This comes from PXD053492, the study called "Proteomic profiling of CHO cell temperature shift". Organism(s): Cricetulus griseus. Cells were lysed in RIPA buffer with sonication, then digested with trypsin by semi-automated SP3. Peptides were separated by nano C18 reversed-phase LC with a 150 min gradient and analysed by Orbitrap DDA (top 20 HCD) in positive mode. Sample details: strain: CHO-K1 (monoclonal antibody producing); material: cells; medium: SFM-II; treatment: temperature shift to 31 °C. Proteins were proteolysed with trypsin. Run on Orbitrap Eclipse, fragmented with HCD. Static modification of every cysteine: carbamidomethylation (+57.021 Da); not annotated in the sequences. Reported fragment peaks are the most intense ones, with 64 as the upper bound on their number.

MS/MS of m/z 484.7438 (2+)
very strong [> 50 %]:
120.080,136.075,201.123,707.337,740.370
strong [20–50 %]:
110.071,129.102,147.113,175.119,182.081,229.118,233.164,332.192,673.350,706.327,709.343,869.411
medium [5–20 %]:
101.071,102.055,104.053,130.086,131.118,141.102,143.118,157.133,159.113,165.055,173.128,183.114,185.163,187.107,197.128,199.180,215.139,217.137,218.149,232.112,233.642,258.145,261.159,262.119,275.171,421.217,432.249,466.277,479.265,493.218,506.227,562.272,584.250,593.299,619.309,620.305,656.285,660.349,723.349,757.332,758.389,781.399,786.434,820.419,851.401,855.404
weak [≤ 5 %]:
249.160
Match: VEFNFGQK
Posterior probability: 0.99
Alternatives: none in contention
Formula: C45H65N11O13; Precursor mass error: -3.4 ppm; Intensity explained: 48%; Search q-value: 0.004; Neutral mass: 967.473 Da; Residues whose order the peaks leave open: none
What each peak is: 740.370 (y6), 201.123 (a2), 120.080 (Imm-F), 229.118 (b2), 869.411 (y7), 129.102 (y1-H2O), 147.113 (y1), 332.192 (y3), 479.265 (y4), 102.055 (Imm-E), 593.299 (y5), 262.119 (int(FN)), 851.401 (y7-H2O), 101.071 (Imm-Q), 130.086 (y1-NH3), 275.171 (y2), 723.349 (y6-NH3), 258.145 (y2-NH3)